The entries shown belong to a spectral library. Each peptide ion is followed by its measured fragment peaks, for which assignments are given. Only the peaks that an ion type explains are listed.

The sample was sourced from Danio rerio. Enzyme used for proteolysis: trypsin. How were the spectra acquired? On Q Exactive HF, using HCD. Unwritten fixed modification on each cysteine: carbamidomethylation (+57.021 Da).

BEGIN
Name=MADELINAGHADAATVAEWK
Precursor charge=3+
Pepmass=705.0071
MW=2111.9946
mz[147.113]=0.37 (y1),mz[159.093]=0.22 (immonium W),mz[173.128]=0.52 (int TV-28)
mz[175.090]=1.00 (a2),mz[201.123]=0.40 (int TV),mz[203.084]=0.38 (b2)
mz[245.076]=0.48 (int DE),mz[318.111]=0.29 (b3),mz[333.192]=0.73 (y2)
mz[358.162]=0.33 (int DEL),mz[533.268]=0.31 (y4),mz[628.304]=0.38 (y12^2+)
mz[720.846]=0.43 (y14^2+),mz[721.346]=0.59 (y14^2+ isotope),mz[777.385]=0.71 (y15^2+)
mz[833.930]=0.48 (y16^2+),mz[955.952]=0.48 (y18^2+),mz[990.484]=0.42 (y9)
mz[991.482]=0.65 (y19^2+),mz[1061.525]=0.51 (y10)
END
Match confidence: high

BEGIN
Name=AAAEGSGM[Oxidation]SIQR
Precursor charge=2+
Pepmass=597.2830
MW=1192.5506
mz[143.082]=0.41 (b2),mz[201.088]=0.29 (int AE),mz[214.120]=0.22 (b3)
mz[303.179]=0.17 (y2),mz[503.294]=0.20 (y4),mz[707.346]=0.24 (y6)
mz[787.411]=0.31 (y8-64),mz[794.389]=0.21 (y7),mz[851.404]=1.00 (y8)
mz[980.446]=0.21 (y9)
END
Match confidence: high

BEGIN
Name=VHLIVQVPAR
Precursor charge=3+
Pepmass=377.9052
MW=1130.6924
mz[172.109]=0.15 (y3^2+),mz[175.119]=0.37 (y1),mz[237.135]=0.15 (b2)
mz[343.209]=1.00 (y3),mz[350.218]=0.39 (b3),mz[442.279]=0.18 (y4)
mz[463.304]=0.35 (b4),mz[562.374]=0.30 (b5),mz[690.426]=0.12 (b6)
END
Match confidence: high